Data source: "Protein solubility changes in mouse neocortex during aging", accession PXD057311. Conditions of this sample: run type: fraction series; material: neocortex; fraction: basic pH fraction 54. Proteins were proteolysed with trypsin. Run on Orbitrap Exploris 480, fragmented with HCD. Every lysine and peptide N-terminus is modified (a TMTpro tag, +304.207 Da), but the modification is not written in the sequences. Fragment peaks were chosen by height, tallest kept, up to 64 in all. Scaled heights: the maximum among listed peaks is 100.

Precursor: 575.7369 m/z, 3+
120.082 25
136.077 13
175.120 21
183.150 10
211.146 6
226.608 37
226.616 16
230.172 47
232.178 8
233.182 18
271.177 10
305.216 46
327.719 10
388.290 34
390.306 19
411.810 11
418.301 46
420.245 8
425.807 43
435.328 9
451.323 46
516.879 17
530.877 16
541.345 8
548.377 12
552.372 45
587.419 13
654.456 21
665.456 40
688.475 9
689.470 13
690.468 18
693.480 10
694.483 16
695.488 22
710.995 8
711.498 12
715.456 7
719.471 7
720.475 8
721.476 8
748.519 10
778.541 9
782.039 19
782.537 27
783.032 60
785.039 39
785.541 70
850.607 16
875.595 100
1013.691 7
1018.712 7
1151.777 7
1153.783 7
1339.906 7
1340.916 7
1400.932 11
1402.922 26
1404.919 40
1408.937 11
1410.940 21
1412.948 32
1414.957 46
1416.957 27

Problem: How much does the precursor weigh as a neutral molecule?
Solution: A neutral mass of 1724.189 Da follows from (m/z − 1.00728) × 3.

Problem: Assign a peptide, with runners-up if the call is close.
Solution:
#1 LKPILTK	very high, 99%

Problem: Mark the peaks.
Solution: y1 451.323, y2 552.372, y3 665.456, y4 778.541, y5 875.595, y6++ 654.456, b1 418.301, b2 850.607, b2++ 425.807, b4++ 530.877, b5++ 587.419, a1 390.306, whole tag 305.216